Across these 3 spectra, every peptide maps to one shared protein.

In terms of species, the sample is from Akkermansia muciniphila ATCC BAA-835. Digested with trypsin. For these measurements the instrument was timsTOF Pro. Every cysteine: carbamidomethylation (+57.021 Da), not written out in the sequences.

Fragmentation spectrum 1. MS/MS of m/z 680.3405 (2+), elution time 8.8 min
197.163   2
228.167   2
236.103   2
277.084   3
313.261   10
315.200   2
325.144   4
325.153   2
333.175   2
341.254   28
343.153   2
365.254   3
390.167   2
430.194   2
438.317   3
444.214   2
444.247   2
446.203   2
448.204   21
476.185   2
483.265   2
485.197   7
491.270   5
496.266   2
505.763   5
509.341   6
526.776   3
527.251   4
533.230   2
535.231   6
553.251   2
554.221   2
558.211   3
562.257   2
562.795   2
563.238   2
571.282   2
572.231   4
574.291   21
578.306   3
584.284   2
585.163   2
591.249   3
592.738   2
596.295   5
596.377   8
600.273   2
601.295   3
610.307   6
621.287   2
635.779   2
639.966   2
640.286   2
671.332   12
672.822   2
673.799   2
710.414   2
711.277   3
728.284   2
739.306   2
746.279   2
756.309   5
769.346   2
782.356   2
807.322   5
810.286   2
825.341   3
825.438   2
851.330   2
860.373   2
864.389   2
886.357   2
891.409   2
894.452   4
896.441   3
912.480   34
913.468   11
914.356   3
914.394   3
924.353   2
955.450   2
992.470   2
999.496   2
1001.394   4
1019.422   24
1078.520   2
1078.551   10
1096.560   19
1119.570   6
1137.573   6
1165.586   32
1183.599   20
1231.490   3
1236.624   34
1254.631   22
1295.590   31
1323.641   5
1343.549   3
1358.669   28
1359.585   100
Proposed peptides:
#1 KVLPASNDSPSSAS - very strong
Interpreted peaks: b13-H2O = 1236.62; b9 = 912.48; b12-H2O = 1165.59; b3 = 341.25; y11 = 1019.42; b13 = 1254.63; y5 = 448.20; b12 = 1183.60; b11 = 1096.56; p-H2O++ = 671.33; b11-H2O = 1078.55; a3 = 313.26; b6 = 596.38; int. PASND = 485.20; b5 = 509.34; y6 = 535.23; b9-H2O = 894.45; int. PASNDS = 572.23; b7 = 710.41; y5-H2O = 430.19; y9 = 851.33; b2 = 228.17; b8 = 825.44; b10-H2O++ = 496.27

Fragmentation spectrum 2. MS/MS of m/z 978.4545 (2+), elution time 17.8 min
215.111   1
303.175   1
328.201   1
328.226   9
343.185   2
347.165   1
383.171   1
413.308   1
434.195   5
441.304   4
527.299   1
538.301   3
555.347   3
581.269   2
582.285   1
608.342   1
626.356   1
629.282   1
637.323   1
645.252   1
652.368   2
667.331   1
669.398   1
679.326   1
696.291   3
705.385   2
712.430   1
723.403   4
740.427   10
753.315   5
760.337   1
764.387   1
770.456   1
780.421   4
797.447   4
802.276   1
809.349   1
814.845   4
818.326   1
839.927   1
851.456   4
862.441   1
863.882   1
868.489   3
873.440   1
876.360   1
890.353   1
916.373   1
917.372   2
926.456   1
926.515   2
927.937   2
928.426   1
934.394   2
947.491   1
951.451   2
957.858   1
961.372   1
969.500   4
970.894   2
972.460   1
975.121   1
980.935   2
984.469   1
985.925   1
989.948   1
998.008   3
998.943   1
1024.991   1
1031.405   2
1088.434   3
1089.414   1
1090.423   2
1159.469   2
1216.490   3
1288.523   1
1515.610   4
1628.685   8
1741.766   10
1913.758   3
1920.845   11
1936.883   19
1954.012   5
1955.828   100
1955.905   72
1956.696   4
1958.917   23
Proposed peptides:
#1 TLLINNAGAGDYGDFSDGR - very strong
Interpreted peaks: p = 1955.91; y17 = 1741.77; b7 = 740.43; b3 = 328.23; y16 = 1628.69; y7 = 753.32; y4 = 434.20; y15 = 1515.61; b7-NH3 = 723.40; y16++ = 814.85; b4 = 441.30; b8-NH3 = 780.42; b9-NH3 = 851.46; b8 = 797.45; y6 = 696.29; y12 = 1216.49; y10 = 1088.43; b5 = 555.35; b9 = 868.49; y18++ = 927.94; y9 = 1031.41; b6-NH3 = 652.37; y11 = 1159.47; y5 = 581.27; a4 = 413.31; y3 = 347.17; b6 = 669.40; y8 = 916.37; y2-NH3 = 215.11; a7 = 712.43

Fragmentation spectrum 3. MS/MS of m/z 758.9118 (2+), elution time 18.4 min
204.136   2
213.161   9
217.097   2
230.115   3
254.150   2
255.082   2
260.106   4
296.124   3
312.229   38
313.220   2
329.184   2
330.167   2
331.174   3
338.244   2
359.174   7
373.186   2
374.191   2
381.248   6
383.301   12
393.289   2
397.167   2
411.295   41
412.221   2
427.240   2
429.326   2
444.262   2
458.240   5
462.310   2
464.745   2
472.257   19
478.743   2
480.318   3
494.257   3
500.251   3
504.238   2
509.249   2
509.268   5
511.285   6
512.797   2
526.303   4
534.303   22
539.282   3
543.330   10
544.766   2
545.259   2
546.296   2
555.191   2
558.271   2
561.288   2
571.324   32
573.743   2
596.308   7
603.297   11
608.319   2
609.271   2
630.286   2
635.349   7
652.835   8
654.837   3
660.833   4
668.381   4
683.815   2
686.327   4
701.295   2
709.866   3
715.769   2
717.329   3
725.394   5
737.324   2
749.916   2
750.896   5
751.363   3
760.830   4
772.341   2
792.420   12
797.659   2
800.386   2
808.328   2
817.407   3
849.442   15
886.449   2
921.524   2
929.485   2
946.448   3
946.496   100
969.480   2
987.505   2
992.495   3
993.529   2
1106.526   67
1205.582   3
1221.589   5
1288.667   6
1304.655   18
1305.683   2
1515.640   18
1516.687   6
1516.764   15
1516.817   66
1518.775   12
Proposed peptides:
#1 VLVVCPGPVSTGFGK - very strong
Interpreted peaks: y10 = 946.50; y11 = 1106.53; p = 1516.82; b4 = 411.30; b3 = 312.23; b5 = 571.32; int. LVVC = 472.26; y13 = 1304.66; y9 = 849.44; a4 = 383.30; y8 = 792.42; y12++ = 603.30; a5 = 543.33; b2 = 213.16; y13++ = 652.84; int. VVC = 359.17; y6 = 596.31; y5 = 509.27; b7 = 725.39; int. VC = 260.11; b6 = 668.38; y12 = 1205.58; int. PGPVST = 539.28; y2 = 204.14; p-H2O++ = 749.92; y10-H2O++ = 464.75; y11-NH3++ = 545.26; y10-NH3 = 929.49; int. GPV = 254.15; y11-H2O++ = 544.77; b4-H2O = 393.29; b9 = 921.52

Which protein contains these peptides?
Short-chain dehydrogenase/reductase SDR (Amuc_0363, B2UMZ6).

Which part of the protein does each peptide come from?
TLLINNAGAGDYGDFSDGR (89-107), VLVVCPGPVSTGFGK (183-197), KVLPASNDSPSSAS (268-281).

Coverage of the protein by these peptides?
Covered residues: 48/281 (17%).